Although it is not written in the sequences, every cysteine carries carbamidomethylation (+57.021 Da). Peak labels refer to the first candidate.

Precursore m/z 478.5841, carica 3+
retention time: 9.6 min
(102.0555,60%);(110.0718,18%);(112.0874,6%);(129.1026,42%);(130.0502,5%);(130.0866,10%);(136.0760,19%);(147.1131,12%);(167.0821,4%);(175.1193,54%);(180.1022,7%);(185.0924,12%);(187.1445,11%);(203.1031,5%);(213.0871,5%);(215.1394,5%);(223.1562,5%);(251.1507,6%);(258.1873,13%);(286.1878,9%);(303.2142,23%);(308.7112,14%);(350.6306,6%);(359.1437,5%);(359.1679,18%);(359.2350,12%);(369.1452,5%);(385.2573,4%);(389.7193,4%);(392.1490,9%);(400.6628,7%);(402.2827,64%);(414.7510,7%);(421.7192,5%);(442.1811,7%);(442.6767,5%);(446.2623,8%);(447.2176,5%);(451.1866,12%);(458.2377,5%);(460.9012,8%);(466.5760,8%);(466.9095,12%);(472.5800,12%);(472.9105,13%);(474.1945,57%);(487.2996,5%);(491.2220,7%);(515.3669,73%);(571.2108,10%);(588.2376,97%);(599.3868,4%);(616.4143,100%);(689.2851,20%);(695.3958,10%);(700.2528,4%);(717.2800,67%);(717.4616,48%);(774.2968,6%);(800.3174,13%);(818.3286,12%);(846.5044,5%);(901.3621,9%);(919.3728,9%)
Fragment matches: 175.1193 is y1+, 303.2142 is y2+, 402.2827 is y3+, 515.3669 is y4+, 258.1873 is y4++, 616.4143 is y5+, 308.7112 is y5++, 717.4616 is y6+, 359.2350 is y6++, 846.5044 is y7+, 359.1679 is b3+, 474.1945 is b4+, 588.2376 is b5+, 717.2800 is b6+, 359.1437 is b6++, 818.3286 is b7+, 919.3728 is b8+, 286.1878 is y2-NH3+, 385.2573 is y3-NH3+, 599.3868 is y5-NH3+, 414.7510 is y7-H2O++, 571.2108 is b5-NH3+, 700.2528 is b6-NH3+, 350.6306 is b6-NH3++, 800.3174 is b7-H2O+, 400.6628 is b7-H2O++, 901.3621 is b8-H2O+, 451.1866 is b8-H2O++, 689.2851 is a6+, 472.5800 is precursor-H2O+++, 472.9105 is precursor-NH3+++, 185.0924 is TT-H2O internal, 187.1445 is TL-CO internal, 203.1031 is TT internal, 215.1394 is TL internal, 102.0555 is imm E, 112.0874 is imm R-NH3
What it could be:
1) RSDDNETTLVKR, 99%
Calculated mass: 1432.7270 Da | Share of listed intensity explained: 79% | Bonds covered: 9 of 11 | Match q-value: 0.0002 | Source protein: Adenylate kinase (LOC116301898, A0A6P8IJK9)

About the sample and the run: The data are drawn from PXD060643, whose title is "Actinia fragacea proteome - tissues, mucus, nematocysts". The analysed material came from Actinia fragacea. Sample details: extract: SDT buffer protein extract, trypsin digest. Digested with trypsin. MS/MS on Q Exactive HF, fragmentation by HCD.